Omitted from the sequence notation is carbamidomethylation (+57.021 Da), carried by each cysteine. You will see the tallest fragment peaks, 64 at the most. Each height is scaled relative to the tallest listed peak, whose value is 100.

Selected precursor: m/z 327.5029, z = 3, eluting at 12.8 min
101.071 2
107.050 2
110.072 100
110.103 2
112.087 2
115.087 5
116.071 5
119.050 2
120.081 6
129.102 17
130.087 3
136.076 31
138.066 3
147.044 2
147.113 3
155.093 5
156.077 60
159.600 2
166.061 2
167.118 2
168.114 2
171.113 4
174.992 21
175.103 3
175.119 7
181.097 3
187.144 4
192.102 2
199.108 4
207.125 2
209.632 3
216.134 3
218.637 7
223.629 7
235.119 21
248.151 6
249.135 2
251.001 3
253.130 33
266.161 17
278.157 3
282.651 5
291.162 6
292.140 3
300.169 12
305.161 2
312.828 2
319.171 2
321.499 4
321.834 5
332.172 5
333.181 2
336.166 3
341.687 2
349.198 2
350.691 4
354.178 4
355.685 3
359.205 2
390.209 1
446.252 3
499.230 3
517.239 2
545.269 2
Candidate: HKPTYTPH - 0.99
Chemical formula: C45H65N13O12
Share of listed intensity explained: 66%
Backbone bonds with an ion: 5 of 7
Protein match: Large ribosomal subunit protein uL13 (rplM, A0AAP3YJ19)
Organism: Bacillus amyloliquefaciens
Measured neutral mass: 979.487 Da
Termini: one end was not made by the enzyme
Order taken from the database: H1-K2, P3-T4
Peaks accounted for: immonium H at 110.072, y1 at 156.077, y2 at 253.130, immonium Y at 136.076, y2-H2O at 235.119, b2 at 266.161, b4-H2O 2+ at 223.629, b2-H2O at 248.151, precursor-H2O 3+ isotope at 321.834, y3 at 354.178, internal PT at 199.108, precursor-H2O 3+ at 321.499, internal PT-CO at 171.113, internal PT-H2O at 181.097, y1-H2O at 138.066, y3-H2O at 336.166, b6-H2O 2+ at 355.685, b4-H2O at 446.252, y4-H2O at 499.230, b2-NH3 at 249.135, y4 at 517.239, b5-H2O 2+ at 305.161

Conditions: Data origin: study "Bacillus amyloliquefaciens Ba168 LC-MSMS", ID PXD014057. The sample is from Bacillus amyloliquefaciens. The sample: strain: Ba168 (CGMCC 6462); material: culture supernatant proteins; medium: inorganic nitrogen medium (glucose, ammonium sulfate); time: 72 h; extract: ammonium sulfate precipitate, tryptic digest. The proteins were cleaved with trypsin. Instrument: Q Exactive.